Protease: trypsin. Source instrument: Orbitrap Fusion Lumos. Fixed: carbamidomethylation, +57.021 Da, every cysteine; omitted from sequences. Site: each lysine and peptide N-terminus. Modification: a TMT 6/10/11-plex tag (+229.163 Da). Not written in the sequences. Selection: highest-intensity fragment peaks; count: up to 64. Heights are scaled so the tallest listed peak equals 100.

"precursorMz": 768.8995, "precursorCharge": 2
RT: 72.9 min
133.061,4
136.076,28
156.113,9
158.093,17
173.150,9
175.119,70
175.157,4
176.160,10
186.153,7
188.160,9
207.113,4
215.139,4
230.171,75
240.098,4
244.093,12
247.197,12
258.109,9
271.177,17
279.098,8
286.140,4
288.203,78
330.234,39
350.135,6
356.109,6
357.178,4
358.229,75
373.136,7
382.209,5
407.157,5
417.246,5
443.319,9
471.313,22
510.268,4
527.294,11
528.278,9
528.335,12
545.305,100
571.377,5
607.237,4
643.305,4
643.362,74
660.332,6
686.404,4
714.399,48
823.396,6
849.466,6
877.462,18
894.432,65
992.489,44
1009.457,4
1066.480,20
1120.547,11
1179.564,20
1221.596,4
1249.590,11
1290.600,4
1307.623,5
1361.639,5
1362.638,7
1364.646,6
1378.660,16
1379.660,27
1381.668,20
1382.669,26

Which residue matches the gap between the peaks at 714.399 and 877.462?
With a residue mass of 163.063, tyrosine (Y) matches the gap of 163.063.

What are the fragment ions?
136.08: imm(Y); 158.09: y1-NH3+; 175.12: y1+; 230.17: tag ion; 240.10: internal QE-H2O; 244.09: internal DQ; 258.11: internal QE; 271.18: y2-NH3+; 279.10: internal YD; 286.14: internal LGD; 288.20: y2+; 330.23: a1+; 350.14: internal DAY; 357.18: internal LGDA; 358.23: b1+; 373.14: internal DQE; 407.16: internal YDQ; 417.25: y3+; 443.32: a2+; 471.31: b2+; 527.29: y4-H2O+; 528.28: y4-NH3+; 528.34: b3+; 545.31: y4+; 643.31: y5-NH3+; 643.36: b4+; 660.33: y5+; 686.40: a5+; 714.40: b5+; 823.40: y6+; 849.47: a6+; 877.46: b6+; 894.43: y7+; 992.49: b7+; 1009.46: y8+; 1066.48: y9+; 1120.55: b8+; 1179.56: y10+; 1221.60: a9+; 1249.59: b9+

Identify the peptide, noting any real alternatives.
QLGDAYDQEIR
Reliability: secure

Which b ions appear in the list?
b1, b2, b3, b4, b5, b6, b7, b8 and b9.

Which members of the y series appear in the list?
y1, y2, y3, y4, y5, y6, y7, y8, y9 and y10.